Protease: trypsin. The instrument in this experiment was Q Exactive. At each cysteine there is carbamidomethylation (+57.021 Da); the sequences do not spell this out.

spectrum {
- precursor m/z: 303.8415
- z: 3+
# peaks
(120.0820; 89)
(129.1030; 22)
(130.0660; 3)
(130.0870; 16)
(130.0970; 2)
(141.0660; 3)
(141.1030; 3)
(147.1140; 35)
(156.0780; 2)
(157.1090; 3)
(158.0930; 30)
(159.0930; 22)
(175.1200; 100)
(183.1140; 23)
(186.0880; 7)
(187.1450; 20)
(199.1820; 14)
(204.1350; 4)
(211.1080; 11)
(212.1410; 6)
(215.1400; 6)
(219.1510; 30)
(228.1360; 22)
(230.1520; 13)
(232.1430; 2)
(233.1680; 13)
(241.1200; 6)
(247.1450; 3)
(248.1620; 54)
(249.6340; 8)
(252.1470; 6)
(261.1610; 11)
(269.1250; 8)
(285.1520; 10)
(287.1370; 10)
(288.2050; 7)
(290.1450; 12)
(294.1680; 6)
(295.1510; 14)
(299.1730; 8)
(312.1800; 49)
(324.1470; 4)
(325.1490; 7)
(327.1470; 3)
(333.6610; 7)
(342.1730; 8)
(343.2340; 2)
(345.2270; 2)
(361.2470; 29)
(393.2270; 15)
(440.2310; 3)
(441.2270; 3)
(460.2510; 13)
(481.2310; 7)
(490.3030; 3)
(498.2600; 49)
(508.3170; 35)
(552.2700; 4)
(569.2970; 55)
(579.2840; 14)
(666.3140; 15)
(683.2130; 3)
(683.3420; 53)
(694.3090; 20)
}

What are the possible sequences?
ILNAWHR, near certain, 99%

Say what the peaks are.
y1-H2O (157.1090), y1-NH3 (158.0930), imm. W (159.0930), y1 (175.1200), internal NA (186.0880), a2 (199.1820), internal LN (228.1360), y3-NH3++ (241.1200), y3++ (249.6340), y4++ (285.1520), y2-H2O (294.1680), y2-NH3 (295.1510), internal LNA (299.1730), y2 (312.1800), internal WH (324.1470), y5-NH3++ (333.6610), y5++ (342.1730), y3-NH3 (481.2310), y3 (498.2600), y4-NH3 (552.2700), y4 (569.2970), y5-NH3 (666.3140), y5 (683.3420)

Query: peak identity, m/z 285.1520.
You are looking at y4++ at m/z 285.1520, which corresponds to the last 4 residues (AWHR), charge 2+.

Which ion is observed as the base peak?
m/z 175.1200, ion y1, the last residue (R), charge 1+.

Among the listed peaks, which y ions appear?
y1, y2, y3, y4 and y5.